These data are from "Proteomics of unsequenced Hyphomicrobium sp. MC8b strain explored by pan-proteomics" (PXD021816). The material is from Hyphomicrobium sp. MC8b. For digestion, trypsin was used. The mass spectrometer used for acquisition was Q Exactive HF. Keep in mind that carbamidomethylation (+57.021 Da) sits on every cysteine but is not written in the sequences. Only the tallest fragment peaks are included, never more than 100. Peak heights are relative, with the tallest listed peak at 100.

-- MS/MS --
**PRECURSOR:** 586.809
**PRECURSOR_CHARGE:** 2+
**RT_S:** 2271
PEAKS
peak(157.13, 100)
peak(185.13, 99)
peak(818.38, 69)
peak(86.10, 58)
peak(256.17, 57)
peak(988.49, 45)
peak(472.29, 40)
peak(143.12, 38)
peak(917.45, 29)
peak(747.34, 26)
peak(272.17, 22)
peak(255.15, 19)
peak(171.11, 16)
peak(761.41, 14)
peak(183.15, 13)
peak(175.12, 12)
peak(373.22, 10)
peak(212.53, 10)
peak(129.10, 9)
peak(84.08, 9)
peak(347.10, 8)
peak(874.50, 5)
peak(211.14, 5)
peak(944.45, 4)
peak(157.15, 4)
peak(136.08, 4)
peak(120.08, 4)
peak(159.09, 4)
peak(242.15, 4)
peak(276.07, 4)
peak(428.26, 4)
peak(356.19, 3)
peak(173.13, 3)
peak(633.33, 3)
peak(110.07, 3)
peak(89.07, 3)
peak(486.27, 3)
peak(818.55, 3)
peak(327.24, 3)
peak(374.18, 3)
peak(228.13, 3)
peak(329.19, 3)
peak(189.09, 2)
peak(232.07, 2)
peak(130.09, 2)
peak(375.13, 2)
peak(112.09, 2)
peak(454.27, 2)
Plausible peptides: {"AIAVACDVTPR": "50%", "ALAVACDVTPR": "50%"}
Leucine and isoleucine cannot be told apart here.
Fragment ions for the leading candidate:
a2 157.13
b2 185.13
y7 818.38
L/I immonium 86.10
b3 256.17
y9 988.49
y4 472.29
int(AV-CO) 143.12
y8 917.45
y6 747.34
y2 272.17
y2-NH3 255.15
int(AV) 171.11
y1 175.12
y3 373.22
int(ACD) 347.10
int(AVA) 242.15
int(CD) 276.07
y3-NH3 356.19
y6^2 374.18
int(AC) 232.07
int(CDV) 375.13
R-NH3 immonium 112.09
y4-H2O 454.27